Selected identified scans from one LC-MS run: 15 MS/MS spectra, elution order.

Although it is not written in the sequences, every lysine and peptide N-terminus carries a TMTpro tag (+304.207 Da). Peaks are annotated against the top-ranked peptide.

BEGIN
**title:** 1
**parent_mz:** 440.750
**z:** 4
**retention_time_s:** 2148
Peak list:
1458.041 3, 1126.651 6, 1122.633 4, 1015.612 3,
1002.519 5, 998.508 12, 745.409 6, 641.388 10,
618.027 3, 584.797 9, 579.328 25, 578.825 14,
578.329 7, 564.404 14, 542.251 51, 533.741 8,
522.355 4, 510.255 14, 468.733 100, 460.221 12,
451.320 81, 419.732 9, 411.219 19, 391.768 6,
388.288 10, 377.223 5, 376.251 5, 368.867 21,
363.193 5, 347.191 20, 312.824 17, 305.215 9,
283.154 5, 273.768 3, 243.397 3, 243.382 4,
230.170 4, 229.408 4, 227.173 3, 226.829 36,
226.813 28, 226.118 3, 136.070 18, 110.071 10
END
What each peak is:
451.320 y1
564.404 y2
579.328 b2
347.191 b3^2
411.219 b4^2
468.733 b5^2
312.824 b5^3
542.251 b6^2
460.221 b5-NH3^2
533.741 b6-NH3^2
227.173 internal II
110.071 immonium H
305.215 tag ion
Candidates, best first:
1. HHNQDM[Oxidation]IIK, 0.99
Modified residues: oxidation on M6
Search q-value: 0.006
Residues the ladder does not order: H1-H2

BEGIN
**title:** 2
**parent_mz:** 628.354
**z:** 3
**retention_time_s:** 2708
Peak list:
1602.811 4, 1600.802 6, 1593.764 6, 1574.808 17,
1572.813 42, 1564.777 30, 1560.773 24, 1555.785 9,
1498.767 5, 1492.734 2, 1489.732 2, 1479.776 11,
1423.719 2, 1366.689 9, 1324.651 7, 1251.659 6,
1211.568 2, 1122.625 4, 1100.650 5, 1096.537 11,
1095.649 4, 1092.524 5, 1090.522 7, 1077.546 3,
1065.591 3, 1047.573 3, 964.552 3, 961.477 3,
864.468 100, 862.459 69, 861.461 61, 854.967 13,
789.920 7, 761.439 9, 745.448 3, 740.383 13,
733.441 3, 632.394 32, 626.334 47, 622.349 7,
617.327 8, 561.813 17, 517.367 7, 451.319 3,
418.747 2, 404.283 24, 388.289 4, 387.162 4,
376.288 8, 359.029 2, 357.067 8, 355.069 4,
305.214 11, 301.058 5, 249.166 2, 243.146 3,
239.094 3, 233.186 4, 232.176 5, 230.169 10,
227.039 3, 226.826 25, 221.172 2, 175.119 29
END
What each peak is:
175.119 y1
418.747 y4^2
964.552 y5
1065.591 y6
1122.625 y7
561.813 y7^2
1251.659 y8
626.334 y8^2
1366.689 y9
1479.776 y10
740.383 y10^2
404.283 b1
517.367 b2
632.394 b3
761.439 b4
1047.573 b7
854.967 b10^2
387.162 y3-NH3
617.327 y8-H2O^2
376.288 a1
733.441 a4
622.349 precursor-H2O^3
305.214 tag ion
Candidates, best first:
1. VLDEGTQKNDR, 0.99
Modified residues: only the fixed ones
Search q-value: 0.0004
Residues the ladder does not order: K8-D10

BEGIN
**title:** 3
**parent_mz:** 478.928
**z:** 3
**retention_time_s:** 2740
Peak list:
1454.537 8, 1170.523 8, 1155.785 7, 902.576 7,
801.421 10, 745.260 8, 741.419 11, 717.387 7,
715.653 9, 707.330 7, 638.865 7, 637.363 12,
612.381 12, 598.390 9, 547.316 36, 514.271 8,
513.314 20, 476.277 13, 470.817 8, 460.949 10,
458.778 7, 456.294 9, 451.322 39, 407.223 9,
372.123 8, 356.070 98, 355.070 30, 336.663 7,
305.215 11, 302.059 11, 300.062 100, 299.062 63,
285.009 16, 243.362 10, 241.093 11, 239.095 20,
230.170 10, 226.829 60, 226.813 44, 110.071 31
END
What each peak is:
456.294 y4
513.314 y5
612.381 y6
741.419 y7
476.277 b2
547.316 b3
305.215 tag ion
Candidates, best first:
1. GNAM[Oxidation]EVGPLAR, 0.90
Modified residues: oxidation on M4
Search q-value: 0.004
Residues the ladder does not order: G1-N2, P8-R11

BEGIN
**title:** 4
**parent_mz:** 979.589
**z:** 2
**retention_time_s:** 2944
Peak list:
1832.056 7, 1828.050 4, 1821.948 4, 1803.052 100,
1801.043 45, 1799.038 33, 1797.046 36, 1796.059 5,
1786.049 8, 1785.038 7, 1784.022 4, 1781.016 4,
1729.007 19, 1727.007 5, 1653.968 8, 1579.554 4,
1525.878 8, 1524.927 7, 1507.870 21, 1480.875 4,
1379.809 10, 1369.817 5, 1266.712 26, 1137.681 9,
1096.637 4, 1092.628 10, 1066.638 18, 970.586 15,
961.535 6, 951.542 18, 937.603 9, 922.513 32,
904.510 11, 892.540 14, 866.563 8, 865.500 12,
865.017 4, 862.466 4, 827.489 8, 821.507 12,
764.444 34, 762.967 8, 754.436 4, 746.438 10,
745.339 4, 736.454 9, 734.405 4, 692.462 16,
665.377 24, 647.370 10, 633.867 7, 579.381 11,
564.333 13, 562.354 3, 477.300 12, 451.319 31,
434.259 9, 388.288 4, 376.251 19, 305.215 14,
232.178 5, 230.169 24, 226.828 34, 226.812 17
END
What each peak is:
451.319 y1
579.381 y2
692.462 y3
821.507 y4
892.540 y5
1092.628 y7
1524.927 y8
762.967 y8^2
434.259 b1
866.563 b2
937.603 b3
1066.638 b4
1137.681 b5
1266.712 b6
633.867 b6^2
1379.809 b7
1507.870 b8
754.436 b8^2
562.354 y2-NH3
970.586 precursor-H2O^2
305.215 tag ion
Candidates, best first:
1. EKAEAELQK, 0.99
Modified residues: only the fixed ones
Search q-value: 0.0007
Residues the ladder does not order: none

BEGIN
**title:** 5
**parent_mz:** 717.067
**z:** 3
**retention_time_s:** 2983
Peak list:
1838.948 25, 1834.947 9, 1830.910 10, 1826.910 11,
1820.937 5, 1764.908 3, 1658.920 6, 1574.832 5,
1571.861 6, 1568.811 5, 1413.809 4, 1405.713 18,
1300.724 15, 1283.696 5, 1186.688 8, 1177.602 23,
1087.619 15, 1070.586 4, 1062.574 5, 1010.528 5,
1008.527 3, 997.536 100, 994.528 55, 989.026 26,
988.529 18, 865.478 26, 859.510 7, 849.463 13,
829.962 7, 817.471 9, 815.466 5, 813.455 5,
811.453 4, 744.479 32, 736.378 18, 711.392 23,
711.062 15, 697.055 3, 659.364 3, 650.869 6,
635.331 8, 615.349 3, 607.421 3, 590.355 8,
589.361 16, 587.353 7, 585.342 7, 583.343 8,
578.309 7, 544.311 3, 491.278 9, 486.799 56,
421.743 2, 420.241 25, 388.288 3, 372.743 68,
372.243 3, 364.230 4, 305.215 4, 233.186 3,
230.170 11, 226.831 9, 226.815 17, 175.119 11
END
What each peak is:
175.119 y1
607.421 y2
744.479 y3
372.743 y3^2
859.510 y4
486.799 y5^2
1087.619 y6
544.311 y6^2
1186.688 y7
1300.724 y8
650.869 y8^2
1413.809 y9
1658.920 y12
829.962 y12^2
865.478 y13^2
420.241 b1
491.278 b2
578.309 b3
635.331 b4
736.378 b5
849.463 b6
1062.574 b8
1177.602 b9
1405.713 b11
364.230 y3-NH3^2
421.743 y4-NH3^2
1070.586 y6-NH3
1283.696 y8-NH3
711.062 precursor-H2O^3
711.392 precursor-NH3^3
305.215 tag ion
Candidates, best first:
1. DASGTINVDIDHKR, 0.99
Modified residues: only the fixed ones
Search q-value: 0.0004
Residues the ladder does not order: none

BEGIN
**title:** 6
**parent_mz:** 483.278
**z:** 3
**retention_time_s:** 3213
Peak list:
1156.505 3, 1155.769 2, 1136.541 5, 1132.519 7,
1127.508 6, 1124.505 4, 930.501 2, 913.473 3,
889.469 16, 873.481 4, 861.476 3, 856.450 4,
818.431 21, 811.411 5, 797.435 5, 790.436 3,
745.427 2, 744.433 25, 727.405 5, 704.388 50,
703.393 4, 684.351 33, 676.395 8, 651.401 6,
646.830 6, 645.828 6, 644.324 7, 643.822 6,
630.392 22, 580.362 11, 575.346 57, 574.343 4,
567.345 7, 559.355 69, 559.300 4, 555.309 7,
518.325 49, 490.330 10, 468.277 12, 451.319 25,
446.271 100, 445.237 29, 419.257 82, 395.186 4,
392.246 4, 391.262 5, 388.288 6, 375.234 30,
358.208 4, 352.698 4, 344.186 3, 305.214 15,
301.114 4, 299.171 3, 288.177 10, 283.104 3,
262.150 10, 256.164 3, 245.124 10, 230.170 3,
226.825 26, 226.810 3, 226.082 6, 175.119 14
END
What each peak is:
175.119 y1
262.150 y2
375.234 y3
446.271 y4
559.355 y5
630.392 y6
744.433 y7
873.481 y8
930.501 y9
419.257 b1
518.325 b2
575.346 b3
704.388 b4
818.431 b5
889.469 b6
245.124 y2-NH3
358.208 y3-NH3
727.405 y7-NH3
856.450 y8-NH3
913.473 y9-NH3
391.262 a1
490.330 a2
676.395 a4
790.436 a5
861.476 a6
256.164 internal ALA
283.104 internal GEN-H2O
299.171 internal NAL
301.114 internal GEN
305.214 tag ion
Candidates, best first:
1. NVGENALAISR, 0.99
Modified residues: only the fixed ones
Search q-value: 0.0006
Residues the ladder does not order: none

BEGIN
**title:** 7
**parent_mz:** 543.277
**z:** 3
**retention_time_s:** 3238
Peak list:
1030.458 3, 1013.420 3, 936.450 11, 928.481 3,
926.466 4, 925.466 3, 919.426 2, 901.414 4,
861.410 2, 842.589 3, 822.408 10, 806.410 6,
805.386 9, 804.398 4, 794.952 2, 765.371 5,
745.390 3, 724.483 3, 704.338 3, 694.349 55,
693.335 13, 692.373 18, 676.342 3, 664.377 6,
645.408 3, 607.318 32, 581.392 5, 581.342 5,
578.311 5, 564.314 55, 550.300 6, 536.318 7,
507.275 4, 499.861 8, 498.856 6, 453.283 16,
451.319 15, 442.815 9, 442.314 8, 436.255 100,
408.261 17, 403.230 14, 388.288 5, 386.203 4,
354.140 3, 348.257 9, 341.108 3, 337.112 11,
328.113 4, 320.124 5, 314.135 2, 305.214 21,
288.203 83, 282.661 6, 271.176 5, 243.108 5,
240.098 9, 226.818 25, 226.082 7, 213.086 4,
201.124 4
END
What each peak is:
288.203 y2
403.230 y3
550.300 y4
607.318 y5
694.349 y6
822.408 y7
936.450 y8
436.255 b1
564.314 b2
692.373 b3
806.410 b4
271.176 y2-NH3
386.203 y3-NH3
676.342 y6-H2O
804.398 y7-H2O
805.386 y7-NH3
919.426 y8-NH3
408.261 a1
536.318 a2
664.377 a3
243.108 internal QN
320.124 internal GFD
305.214 tag ion
Candidates, best first:
1. MQQNQSGFDLR, 0.99
Modified residues: only the fixed ones
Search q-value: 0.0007
Residues the ladder does not order: L10-R11

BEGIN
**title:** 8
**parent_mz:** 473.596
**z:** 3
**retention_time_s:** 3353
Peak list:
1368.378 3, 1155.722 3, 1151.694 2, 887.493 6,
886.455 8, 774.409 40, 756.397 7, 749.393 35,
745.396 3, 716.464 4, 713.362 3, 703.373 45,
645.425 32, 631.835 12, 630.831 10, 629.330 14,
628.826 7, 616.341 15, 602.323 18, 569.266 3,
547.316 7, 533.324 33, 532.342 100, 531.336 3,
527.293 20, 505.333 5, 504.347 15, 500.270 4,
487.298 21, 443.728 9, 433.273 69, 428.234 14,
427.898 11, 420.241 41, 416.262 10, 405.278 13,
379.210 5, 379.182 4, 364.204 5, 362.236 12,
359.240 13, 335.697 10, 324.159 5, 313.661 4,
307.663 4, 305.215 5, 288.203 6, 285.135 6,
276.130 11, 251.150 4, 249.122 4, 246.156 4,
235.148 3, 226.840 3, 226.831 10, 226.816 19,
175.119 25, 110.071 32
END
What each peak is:
175.119 y1
416.262 y3
602.323 y5
749.393 y6
886.455 y7
443.728 y7^2
500.270 y8^2
420.241 b1
533.324 b2
335.697 b3^2
505.333 a2
110.071 immonium H
305.215 tag ion
Candidates, best first:
1. DIHFEGLQR, 0.98
Modified residues: only the fixed ones
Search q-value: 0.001
Residues the ladder does not order: E5-G6, L7-Q8
Apparently also in the isolation window: GAVLASEQALR, charge 3, m/z 473.61; its peaks: y2 288.203, y3 359.240, b2 433.273, y4 487.298, b3 532.342, y5 616.341, b4 645.425, y6 703.373, b5 716.464, y7 774.409, y8 887.493

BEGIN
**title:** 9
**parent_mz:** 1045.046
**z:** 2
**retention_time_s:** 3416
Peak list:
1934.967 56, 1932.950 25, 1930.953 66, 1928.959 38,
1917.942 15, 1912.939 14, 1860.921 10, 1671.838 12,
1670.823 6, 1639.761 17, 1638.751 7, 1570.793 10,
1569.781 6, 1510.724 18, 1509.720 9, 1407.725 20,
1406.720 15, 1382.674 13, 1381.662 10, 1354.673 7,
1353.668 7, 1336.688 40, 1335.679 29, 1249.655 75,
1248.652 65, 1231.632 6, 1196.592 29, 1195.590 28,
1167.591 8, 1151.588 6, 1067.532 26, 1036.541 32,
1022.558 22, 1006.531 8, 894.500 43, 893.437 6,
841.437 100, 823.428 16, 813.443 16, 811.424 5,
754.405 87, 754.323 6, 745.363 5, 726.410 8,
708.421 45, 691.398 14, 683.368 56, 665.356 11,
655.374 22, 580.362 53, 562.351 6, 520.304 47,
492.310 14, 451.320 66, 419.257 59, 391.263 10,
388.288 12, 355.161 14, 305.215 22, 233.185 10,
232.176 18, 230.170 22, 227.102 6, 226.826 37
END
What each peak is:
451.320 y1
580.362 y2
708.421 y3
894.500 y4
1022.558 y5
1248.652 y7
1335.679 y8
1406.720 y9
1569.781 y10
1670.823 y11
419.257 b1
520.304 b2
683.368 b3
754.405 b4
841.437 b5
1067.532 b7
1195.590 b8
1381.662 b9
1509.720 b10
562.351 y2-H2O
691.398 y3-NH3
1231.632 y7-NH3
665.356 b3-H2O
823.428 b5-H2O
391.263 a1
492.310 a2
655.374 a3
726.410 a4
813.443 a5
1167.591 a8
1353.668 a9
1036.541 precursor-NH3^2
227.102 internal PE
355.161 internal PEQ
305.215 tag ion
1196.592 b8 M+1
1249.655 y7 M+1
1336.688 y8 M+1
1354.673 a9 M+1
1382.674 b9 M+1
1407.725 y9 M+1
Candidates, best first:
1. NTYASPEQWQEK, 0.99
Modified residues: only the fixed ones
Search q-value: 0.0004
Residues the ladder does not order: P6-E7

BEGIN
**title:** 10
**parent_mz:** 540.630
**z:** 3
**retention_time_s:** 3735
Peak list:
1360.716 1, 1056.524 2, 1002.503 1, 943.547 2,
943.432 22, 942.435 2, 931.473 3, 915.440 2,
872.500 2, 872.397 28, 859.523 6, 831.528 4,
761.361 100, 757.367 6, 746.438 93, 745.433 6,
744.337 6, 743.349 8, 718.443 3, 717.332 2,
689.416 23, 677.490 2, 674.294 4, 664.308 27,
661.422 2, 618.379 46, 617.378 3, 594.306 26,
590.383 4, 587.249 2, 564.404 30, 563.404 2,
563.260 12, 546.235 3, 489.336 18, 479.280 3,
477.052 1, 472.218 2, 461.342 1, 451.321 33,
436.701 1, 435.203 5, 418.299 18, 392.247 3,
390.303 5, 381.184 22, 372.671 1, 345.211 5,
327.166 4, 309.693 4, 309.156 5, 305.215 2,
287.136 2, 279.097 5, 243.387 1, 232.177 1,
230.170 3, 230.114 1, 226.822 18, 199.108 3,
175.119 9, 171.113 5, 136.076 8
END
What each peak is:
175.119 y1
435.203 y3
563.260 y4
664.308 y5
761.361 y6
381.184 y6^2
931.473 y8
1002.503 y9
418.299 b1
489.336 b2
618.379 b3
689.416 b4
746.438 b5
859.523 b6
287.136 y2-NH3
546.235 y4-NH3
743.349 y6-H2O
744.337 y6-NH3
372.671 y6-NH3^2
390.303 a1
461.342 a2
590.383 a3
661.422 a4
718.443 a5
831.528 a6
171.113 internal GI
199.108 internal PT
230.114 internal TQ
309.156 internal PTQ-H2O
327.166 internal PTQ
587.249 internal PTQME
305.215 tag ion
Candidates, best first:
1. LAEAGIPTQMER, 0.99
Modified residues: only the fixed ones
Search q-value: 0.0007
Residues the ladder does not order: M10-E11

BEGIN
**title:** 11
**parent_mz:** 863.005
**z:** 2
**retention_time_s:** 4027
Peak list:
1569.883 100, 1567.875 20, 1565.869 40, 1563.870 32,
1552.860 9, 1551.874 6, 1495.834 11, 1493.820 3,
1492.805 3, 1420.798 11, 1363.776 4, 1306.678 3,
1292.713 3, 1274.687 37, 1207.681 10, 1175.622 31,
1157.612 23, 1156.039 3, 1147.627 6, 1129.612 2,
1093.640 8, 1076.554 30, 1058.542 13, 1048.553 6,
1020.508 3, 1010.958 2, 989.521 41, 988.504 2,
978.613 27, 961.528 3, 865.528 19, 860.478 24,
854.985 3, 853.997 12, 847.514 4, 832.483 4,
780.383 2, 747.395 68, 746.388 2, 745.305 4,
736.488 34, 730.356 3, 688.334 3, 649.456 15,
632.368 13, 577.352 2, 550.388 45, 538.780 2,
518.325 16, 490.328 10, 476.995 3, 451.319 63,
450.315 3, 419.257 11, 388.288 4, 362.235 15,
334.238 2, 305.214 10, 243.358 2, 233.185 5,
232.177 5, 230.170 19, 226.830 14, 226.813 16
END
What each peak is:
451.319 y1
550.388 y2
649.456 y3
736.488 y4
865.528 y5
978.613 y6
1093.640 y7
1207.681 y8
1363.776 y10
362.235 b1
419.257 b2
518.325 b3
632.368 b4
747.395 b5
860.478 b6
989.521 b7
1076.554 b8
1175.622 b9
1274.687 b10
847.514 y5-H2O
1058.542 b8-H2O
1157.612 b9-H2O
334.238 a1
490.328 a3
832.483 a6
961.528 a7
1048.553 a8
1147.627 a9
853.997 precursor-H2O^2
305.214 tag ion
Candidates, best first:
1. GGVNDLESVVK, 0.99
Modified residues: only the fixed ones
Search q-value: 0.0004
Residues the ladder does not order: none

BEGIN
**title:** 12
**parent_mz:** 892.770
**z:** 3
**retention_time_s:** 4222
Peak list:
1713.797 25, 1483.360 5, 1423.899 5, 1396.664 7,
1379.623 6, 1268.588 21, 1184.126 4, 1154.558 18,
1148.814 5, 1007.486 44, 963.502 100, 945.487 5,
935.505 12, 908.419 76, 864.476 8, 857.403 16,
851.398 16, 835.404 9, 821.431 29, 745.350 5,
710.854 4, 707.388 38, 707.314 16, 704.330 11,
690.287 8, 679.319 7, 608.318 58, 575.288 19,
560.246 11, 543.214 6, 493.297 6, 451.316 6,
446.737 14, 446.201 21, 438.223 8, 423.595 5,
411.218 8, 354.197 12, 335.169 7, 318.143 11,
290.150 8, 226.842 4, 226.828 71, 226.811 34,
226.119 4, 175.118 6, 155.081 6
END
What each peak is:
175.118 y1
575.288 y6
704.330 y7
851.398 y8
908.419 y9
1007.486 y10
1154.558 y11
1268.588 y12
1396.664 y13
1713.797 y16
857.403 y16^2
493.297 b2
608.318 b3
707.388 b4
821.431 b5
963.502 b7
446.201 y9-NH3^2
1379.623 y13-NH3
945.487 b7-H2O
935.505 a7
155.081 internal PG
226.119 internal APG
318.143 internal PGY
560.246 internal PGYQN
707.314 internal PGYQNF
Candidates, best first:
1. TSDVNAAPGYQNFVGFETGANGR, 0.99
Modified residues: only the fixed ones
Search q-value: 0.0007
Residues the ladder does not order: T1-S2, P8-Y10, T18-G22

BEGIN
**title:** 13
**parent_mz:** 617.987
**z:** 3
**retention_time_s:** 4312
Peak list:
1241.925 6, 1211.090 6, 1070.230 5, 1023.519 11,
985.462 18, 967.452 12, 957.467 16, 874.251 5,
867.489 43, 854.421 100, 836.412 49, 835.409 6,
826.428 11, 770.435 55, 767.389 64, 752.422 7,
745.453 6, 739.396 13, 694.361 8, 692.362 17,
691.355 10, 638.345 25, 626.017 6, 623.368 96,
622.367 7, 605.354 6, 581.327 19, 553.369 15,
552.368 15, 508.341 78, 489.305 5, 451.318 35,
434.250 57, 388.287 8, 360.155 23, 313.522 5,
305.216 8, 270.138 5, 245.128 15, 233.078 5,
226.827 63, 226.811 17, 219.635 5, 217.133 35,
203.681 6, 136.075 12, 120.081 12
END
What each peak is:
451.318 y1
508.341 y2
623.368 y3
770.435 y4
867.489 y5
581.327 b2
638.345 b3
767.389 b4
854.421 b5
985.462 b6
605.354 y3-H2O
752.422 y4-H2O
836.412 b5-H2O
967.452 b6-H2O
739.396 a4
826.428 a5
957.467 a6
217.133 internal PF-CO
245.128 internal PF
360.155 internal PFD
120.081 immonium F
305.216 tag ion
Candidates, best first:
1. EFGESMPFDGK, 0.99
Modified residues: only the fixed ones
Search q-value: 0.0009
Residues the ladder does not order: E1-F2

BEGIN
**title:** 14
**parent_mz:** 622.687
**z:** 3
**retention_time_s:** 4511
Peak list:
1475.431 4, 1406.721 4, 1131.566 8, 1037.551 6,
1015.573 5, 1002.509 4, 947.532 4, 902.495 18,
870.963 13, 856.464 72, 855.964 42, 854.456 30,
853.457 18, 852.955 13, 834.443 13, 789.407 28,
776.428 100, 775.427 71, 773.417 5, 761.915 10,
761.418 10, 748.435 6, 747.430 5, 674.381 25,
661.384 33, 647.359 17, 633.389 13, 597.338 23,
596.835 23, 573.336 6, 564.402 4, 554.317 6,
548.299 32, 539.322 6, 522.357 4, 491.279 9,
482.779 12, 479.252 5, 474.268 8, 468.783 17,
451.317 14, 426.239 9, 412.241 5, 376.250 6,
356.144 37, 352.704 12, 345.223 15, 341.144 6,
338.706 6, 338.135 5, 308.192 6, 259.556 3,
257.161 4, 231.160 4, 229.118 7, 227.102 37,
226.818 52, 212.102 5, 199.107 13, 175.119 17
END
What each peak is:
175.119 y1
345.223 y3
474.268 y4
573.336 y5
674.381 y6
789.407 y7
902.495 y8
1015.573 y9
231.160 b1^2
352.704 b4^2
426.239 b5^2
482.779 b6^2
539.322 b7^2
596.835 b8^2
647.359 b9^2
761.418 b11^2
257.161 y2-NH3
834.443 b5-NH3
947.532 b6-NH3
597.338 b8^2 M+1
761.915 b11^2 M+1
Candidates, best first:
1. RGGEFIIDTVEAVR, 0.99
Modified residues: only the fixed ones
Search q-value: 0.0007
Residues the ladder does not order: G2-E4, A12-V13

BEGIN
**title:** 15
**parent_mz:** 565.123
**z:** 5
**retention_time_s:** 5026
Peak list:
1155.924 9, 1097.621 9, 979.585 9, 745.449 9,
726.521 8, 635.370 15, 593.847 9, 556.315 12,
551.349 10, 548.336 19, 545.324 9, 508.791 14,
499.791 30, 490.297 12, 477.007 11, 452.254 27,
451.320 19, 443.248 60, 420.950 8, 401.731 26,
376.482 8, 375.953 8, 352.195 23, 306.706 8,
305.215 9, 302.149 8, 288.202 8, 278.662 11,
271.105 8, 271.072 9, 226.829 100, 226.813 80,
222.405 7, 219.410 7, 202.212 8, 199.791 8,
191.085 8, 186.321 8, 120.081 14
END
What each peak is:
451.320 y1
979.585 y6
490.297 y6^2
556.315 b2
278.662 b2^2
352.195 b3^2
401.731 b4^2
452.254 b5^2
508.791 b6^2
593.847 b8^2
548.336 y2-NH3
443.248 b5-H2O^2
499.791 b6-H2O^2
635.370 b9-H2O^2
302.149 internal PGF
120.081 immonium F
305.215 tag ion
Candidates, best first:
1. NHFVTILGTIQGEQPGFINK, 0.90
Modified residues: only the fixed ones
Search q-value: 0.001
Residues the ladder does not order: N1-H2, L7-G8, T9-Q14, P15-N19

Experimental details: The peptides result from digestion with trypsin. The measurements were made on Orbitrap Fusion Lumos.